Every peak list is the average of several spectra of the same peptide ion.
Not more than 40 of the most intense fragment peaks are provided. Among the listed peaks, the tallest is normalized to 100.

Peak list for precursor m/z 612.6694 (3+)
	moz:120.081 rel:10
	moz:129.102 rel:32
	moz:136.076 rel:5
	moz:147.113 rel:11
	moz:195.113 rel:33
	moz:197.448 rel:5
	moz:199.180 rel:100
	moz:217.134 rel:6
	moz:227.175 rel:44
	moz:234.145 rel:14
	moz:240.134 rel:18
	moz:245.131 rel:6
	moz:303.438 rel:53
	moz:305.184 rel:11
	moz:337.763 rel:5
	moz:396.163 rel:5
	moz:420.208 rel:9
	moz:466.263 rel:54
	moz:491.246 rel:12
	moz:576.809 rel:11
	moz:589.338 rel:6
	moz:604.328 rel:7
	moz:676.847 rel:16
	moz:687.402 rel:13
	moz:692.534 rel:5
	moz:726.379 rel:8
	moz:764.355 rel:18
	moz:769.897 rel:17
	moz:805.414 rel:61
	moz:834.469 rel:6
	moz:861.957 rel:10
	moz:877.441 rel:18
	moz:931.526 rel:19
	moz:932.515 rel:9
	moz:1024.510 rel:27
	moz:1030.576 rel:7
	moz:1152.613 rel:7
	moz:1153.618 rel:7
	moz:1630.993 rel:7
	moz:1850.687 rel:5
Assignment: IIASVAEKFIC(cam)IADASK, probability 99%
Modifications: carbamidomethylation on C11; Matched intensity: 63%; Bond coverage: 15 of 16; From protein: Ribose-5-phosphate isomerase A (rpiA, P0A7Z0); Species: Escherichia coli
Fragment ions: imm F at 120.081; y1-18 at 129.102; y1 at 147.113; a2 at 199.180; b2 at 227.175; y2 at 234.145; y3 at 305.184; y4 at 420.208; y5 at 491.246; y10^2+ at 576.809; y6 at 604.328; y12^2+ at 676.847; y13^2+ at 726.379; y7 at 764.355; y14^2+ at 769.897; y15^2+ at 805.414; y16^2+ at 861.957; y8 at 877.441; y9 at 1024.510; y10 at 1152.613; y10 isotope at 1153.618

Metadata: Species sampled: Escherichia coli. Fragmentation method: HCD.